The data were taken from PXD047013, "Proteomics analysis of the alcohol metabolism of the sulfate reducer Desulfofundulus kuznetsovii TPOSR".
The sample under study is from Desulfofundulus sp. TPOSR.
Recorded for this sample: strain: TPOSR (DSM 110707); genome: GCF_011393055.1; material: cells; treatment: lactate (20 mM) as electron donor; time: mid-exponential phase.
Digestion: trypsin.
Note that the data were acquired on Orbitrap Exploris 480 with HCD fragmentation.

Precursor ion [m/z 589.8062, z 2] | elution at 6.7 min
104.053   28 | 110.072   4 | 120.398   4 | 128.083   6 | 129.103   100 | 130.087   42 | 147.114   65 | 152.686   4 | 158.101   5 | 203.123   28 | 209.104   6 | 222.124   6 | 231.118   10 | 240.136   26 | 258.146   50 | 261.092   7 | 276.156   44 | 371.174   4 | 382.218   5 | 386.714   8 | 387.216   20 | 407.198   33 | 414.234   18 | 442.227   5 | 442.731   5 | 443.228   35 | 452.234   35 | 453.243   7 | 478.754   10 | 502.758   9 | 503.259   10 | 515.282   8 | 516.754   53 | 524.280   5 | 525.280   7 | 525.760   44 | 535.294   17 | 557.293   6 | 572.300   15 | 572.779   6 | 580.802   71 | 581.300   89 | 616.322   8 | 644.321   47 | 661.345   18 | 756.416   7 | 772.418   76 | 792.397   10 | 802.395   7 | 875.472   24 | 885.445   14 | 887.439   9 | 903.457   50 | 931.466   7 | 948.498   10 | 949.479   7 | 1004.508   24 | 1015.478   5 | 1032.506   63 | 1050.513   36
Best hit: MVRQEKMEK
P(correct): 99%
Also possible: -
Modifications: none
Calculated monoisotopic mass: 1177.5947 Da
Matched intensity: 77%
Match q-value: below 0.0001
Protein: ATP-dependent protease ATPase subunit HslU (hslU, A0A1M6EY39)
Measured neutral mass: 1177.598 Da
Order not shown by the fragments: none
Peak identities: 129.103 (y1-H2O), 581.300 (prec-NH3++), 772.418 (b6), 580.802 (prec-H2O++), 147.114 (y1), 1032.506 (b8), 516.754 (b8++), 258.146 (b4++), 903.457 (b7), 644.321 (b5), 276.156 (y2), 130.087 (y1-NH3), 443.228 (b7-H2O++), 452.234 (b7++), 407.198 (y3), 104.053 (imm(M)), 203.123 (a2), 1004.508 (a8), 387.216 (b3), 535.294 (y4), 885.445 (b7-H2O), 948.498 (y7), 231.118 (b2), 792.397 (y6), 515.282 (b4), 616.322 (a5), 386.714 (b6++), 931.466 (y7-NH3), 261.092 (int. ME), 1015.478 (b8-NH3), 524.280 (y8++)